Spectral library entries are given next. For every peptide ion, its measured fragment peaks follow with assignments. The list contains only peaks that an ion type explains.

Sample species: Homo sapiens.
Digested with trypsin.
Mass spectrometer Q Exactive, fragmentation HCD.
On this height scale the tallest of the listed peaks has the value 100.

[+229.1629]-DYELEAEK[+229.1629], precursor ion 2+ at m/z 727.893
(136.076,4%) [imm. Y]
(230.170,100%) [cleaved tag]
(345.197,45%) [b1]
(376.275,37%) [y1]
(480.266,12%) [a2]
(505.319,12%) [y2]
(508.260,14%) [b2]
(576.355,29%) [y3]
(609.308,12%) [a3]
(637.302,59%) [b3]
(705.399,23%) [y4]
(722.390,3%) [a4]
(750.385,24%) [b4]
(818.478,20%) [y5]
(851.436,9%) [a5]
(879.430,56%) [b5]
(922.471,3%) [a6]
(947.526,13%) [y6]
(950.466,15%) [b6]
(1079.507,19%) [b7]
(1110.589,19%) [y7]
Match confidence: near certain

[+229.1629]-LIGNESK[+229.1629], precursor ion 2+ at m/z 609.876
(230.170,100%) [cleaved tag]
(315.259,27%) [a1]
(343.254,50%) [b1]
(376.275,23%) [y1]
(428.343,7%) [a2]
(456.338,18%) [b2]
(463.307,28%) [y2]
(513.360,7%) [b3]
(592.350,9%) [y3]
(600.872,3%) [precursor-H2O++]
(601.364,6%) [precursor-NH3++]
(627.402,12%) [b4]
(706.396,8%) [y4]
(728.450,5%) [a5]
(756.446,11%) [b5]
(763.414,38%) [y5]
(843.475,3%) [b6]
(876.498,32%) [y6]
Match confidence: near certain

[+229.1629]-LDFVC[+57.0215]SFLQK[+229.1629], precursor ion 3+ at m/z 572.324
(120.081,53%) [imm. F]
(133.043,12%) [imm. C(cam)]
(207.113,7%) [internal-SF-CO]
(220.075,2%) [internal-C[+57.0215]S-CO]
(230.059,2%) [internal-C[+57.0215]S-H2O]
(230.170,29%) [cleaved tag]
(235.108,2%) [internal-SF]
(242.150,1%) [internal-LQ]
(244.157,4%) [y2-NH3++]
(248.070,1%) [internal-C[+57.0215]S]
(252.671,1%) [y2++]
(315.259,5%) [a1]
(343.254,7%) [b1]
(376.276,65%) [y1]
(377.127,3%) [internal-C[+57.0215]SF-H2O]
(395.138,1%) [internal-C[+57.0215]SF]
(458.281,65%) [b2]
(486.326,6%) [y2-H2O]
(487.307,24%) [y2-NH3]
(504.335,71%) [y2]
(577.355,12%) [a3]
(605.350,100%) [b3]
(617.418,34%) [y3]
(676.424,12%) [a4]
(704.418,41%) [b4]
(764.486,7%) [y4]
(834.491,1%) [y5-NH3]
(836.454,5%) [a5]
(851.518,5%) [y5]
(864.450,16%) [b5]
(923.486,8%) [a6]
(933.469,23%) [b6-H2O]
(951.480,16%) [b6]
(1011.546,2%) [y6]
(1070.555,6%) [a7]
(1080.537,3%) [b7-H2O]
(1098.549,4%) [b7]
Match confidence: near certain

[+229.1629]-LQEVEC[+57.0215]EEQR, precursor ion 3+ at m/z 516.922
(133.043,3%) [imm. C(cam)]
(158.092,5%) [y1-NH3]
(175.119,19%) [y1]
(230.170,25%) [cleaved tag]
(241.082,8%) [internal-EE-H2O]
(259.092,2%) [internal-EE]
(262.085,3%) [internal-EC[+57.0215]-CO]
(272.069,3%) [internal-EC[+57.0215]-H2O]
(286.151,12%) [y2-NH3]
(290.081,7%) [internal-EC[+57.0215]]
(303.178,25%) [y2]
(315.260,10%) [a1]
(343.254,34%) [b1]
(401.112,5%) [internal-EC[+57.0215]E-H2O]
(414.209,3%) [y3-H2O]
(415.193,2%) [y3-NH3]
(419.123,5%) [internal-EC[+57.0215]E]
(432.221,16%) [y3]
(443.318,7%) [a2]
(471.313,60%) [b2]
(543.251,8%) [y4-H2O]
(561.261,15%) [y4]
(572.360,32%) [a3]
(583.330,5%) [b3-NH3]
(600.355,100%) [b3]
(671.432,3%) [a4]
(699.424,16%) [b4]
(704.263,2%) [y5-NH3]
(721.293,31%) [y5]
(800.469,2%) [a5]
(828.467,7%) [b5]
(832.325,12%) [y6-H2O]
(850.335,22%) [y6]
(949.406,2%) [y7]
Match confidence: near certain

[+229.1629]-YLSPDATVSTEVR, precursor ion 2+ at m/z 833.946
(175.119,41%) [y1]
(213.086,4%) [internal-PD]
(230.170,100%) [cleaved tag]
(257.161,12%) [y2-NH3]
(274.187,47%) [y2]
(284.124,9%) [internal-PDA]
(300.119,4%) [internal-SPD]
(365.238,33%) [a1]
(371.156,3%) [internal-SPDA]
(393.234,81%) [b1]
(478.323,9%) [a2]
(487.251,3%) [y4-NH3]
(506.318,49%) [b2]
(565.355,10%) [a3]
(591.309,3%) [y5]
(593.349,50%) [b3]
(690.379,5%) [y6]
(805.428,38%) [b5]
(824.942,4%) [precursor-H2O++]
(844.452,4%) [y8-H2O]
(862.462,69%) [y8]
(876.467,10%) [b6]
(959.503,5%) [b7-H2O]
(977.510,24%) [b7]
(1074.541,45%) [y10]
(1076.583,9%) [b8]
(1143.563,5%) [y11-H2O]
(1161.572,30%) [y11]
(1274.660,27%) [y12]
(1393.702,12%) [b11]
Match confidence: near certain